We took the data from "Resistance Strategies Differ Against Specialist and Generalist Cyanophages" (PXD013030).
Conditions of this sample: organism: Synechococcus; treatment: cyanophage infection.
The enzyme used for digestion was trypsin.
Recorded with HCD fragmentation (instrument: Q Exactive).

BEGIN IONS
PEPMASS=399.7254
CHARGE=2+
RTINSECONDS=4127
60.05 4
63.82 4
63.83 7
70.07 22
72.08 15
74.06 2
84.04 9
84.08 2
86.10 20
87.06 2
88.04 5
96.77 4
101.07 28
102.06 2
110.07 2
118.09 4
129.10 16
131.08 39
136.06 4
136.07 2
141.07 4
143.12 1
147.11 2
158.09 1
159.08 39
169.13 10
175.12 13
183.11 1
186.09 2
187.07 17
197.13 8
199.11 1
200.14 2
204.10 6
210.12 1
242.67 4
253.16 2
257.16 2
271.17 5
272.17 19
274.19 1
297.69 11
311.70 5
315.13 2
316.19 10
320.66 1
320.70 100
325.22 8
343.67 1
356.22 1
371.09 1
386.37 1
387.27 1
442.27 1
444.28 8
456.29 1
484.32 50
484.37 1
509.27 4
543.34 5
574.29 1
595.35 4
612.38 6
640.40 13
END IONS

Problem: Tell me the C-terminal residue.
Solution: R (arginine).

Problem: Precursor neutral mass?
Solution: 797.436 Da, obtained as 2 × (m/z − 1.00728).

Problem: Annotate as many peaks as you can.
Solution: 175.12 = y1, 274.19 = y2, 387.27 = y3, 484.32 = y4, 242.67 = y4^2, 612.38 = y5, 187.07 = b2, 315.13 = b3, 158.09 = y1-NH3, 257.16 = y2-NH3, 595.35 = y5-NH3, 159.08 = a2, 70.07 = immonium P, 72.08 = immonium V, 84.04 = immonium Q-NH3, 86.10 = immonium L/I, 88.04 = immonium D, 101.07 = immonium Q

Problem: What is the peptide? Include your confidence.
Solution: ADQPIVR
Probability correct: 98%
Close rivals: none found

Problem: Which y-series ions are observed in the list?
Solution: y1, y2, y3, y4 and y5.

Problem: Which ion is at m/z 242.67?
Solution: The ion observed at m/z 242.67 is y4^2. It represents the last 4 residues (PIVR), charge 2+.

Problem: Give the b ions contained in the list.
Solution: b2 and b3.

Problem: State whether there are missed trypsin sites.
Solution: None were missed.